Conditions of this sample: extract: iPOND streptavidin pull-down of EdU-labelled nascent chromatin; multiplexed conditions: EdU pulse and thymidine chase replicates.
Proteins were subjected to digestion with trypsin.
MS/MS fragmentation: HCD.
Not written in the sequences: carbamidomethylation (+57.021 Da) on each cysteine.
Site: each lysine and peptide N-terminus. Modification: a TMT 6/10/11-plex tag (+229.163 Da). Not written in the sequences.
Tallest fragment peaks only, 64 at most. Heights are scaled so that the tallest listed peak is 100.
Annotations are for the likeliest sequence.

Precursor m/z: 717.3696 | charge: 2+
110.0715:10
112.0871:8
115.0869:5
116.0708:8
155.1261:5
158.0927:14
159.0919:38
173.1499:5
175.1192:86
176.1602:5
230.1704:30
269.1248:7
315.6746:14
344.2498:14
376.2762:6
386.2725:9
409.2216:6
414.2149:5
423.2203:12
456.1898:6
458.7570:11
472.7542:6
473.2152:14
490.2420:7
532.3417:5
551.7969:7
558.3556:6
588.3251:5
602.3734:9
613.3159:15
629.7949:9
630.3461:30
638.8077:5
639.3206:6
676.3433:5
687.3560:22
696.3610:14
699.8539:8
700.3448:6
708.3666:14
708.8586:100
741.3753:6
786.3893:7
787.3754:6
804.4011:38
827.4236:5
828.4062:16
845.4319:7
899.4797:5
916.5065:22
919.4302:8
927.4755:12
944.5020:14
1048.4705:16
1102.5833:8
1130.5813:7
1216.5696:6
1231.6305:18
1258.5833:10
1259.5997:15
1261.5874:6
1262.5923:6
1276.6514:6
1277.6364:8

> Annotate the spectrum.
{"175.12": "y1", "490.24": "y3", "676.34": "y5", "804.40": "y6", "919.43": "y7", "1048.47": "y8", "386.27": "b1", "630.35": "b3", "845.43": "b5", "423.22": "b5^2", "944.50": "b6", "472.75": "b6^2", "1130.58": "b7", "158.09": "y1-NH3", "473.22": "y3-NH3", "786.39": "y6-H2O", "787.38": "y6-NH3", "613.32": "b3-NH3", "741.38": "b4-NH3", "827.42": "b5-H2O", "828.41": "b5-NH3", "414.21": "b5-H2O^2", "927.48": "b6-NH3", "916.51": "a6", "1102.58": "a7", "708.37": "precursor-H2O^2", "708.86": "precursor-NH3^2", "112.09": "Imm-R-NH3", "159.09": "Imm-W", "230.17": "whole tag"}

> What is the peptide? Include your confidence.
REDQSVWER
ID confidence: firm